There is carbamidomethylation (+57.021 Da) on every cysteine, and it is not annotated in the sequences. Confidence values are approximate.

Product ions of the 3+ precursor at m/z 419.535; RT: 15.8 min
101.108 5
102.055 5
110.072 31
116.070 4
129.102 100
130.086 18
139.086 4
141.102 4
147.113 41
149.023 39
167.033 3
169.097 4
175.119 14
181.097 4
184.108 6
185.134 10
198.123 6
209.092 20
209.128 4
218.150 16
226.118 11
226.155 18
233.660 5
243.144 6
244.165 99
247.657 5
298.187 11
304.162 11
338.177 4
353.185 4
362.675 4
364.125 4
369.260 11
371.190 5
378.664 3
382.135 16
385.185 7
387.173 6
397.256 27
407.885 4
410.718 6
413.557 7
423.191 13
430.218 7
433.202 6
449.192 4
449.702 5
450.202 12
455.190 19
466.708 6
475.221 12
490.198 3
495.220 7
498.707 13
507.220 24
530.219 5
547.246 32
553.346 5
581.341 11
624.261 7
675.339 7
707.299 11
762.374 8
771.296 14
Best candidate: NKM[Oxidation]EIHEDPK - almost certain
Modified residues: oxidation on M3
Explained intensity: 49%
Cleavages seen: 5 of 9
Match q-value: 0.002
Precursor neutral mass: 1255.583 Da
Peak annotations: 101.108 = imm. K; 102.055 = imm. E; 110.072 = imm. H; 129.102 = y1-H2O; 130.086 = y1-NH3; 147.113 = y1; 226.118 = b2-NH3; 226.155 = y2-H2O; 243.144 = b2; 244.165 = y2; 364.125 = HED-H2O internal; 382.135 = HED internal; 385.185 = b6++; 449.702 = b7++; 495.220 = IHED internal; 498.707 = b8-NH3++; 507.220 = b8++

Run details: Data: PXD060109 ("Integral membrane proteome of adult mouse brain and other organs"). Organism(s): Mus musculus. The sample: genotype: wild type; material: skeletal muscle; extract: integral membrane fraction (carbonate-extracted); time: adult. The digestion used trypsin.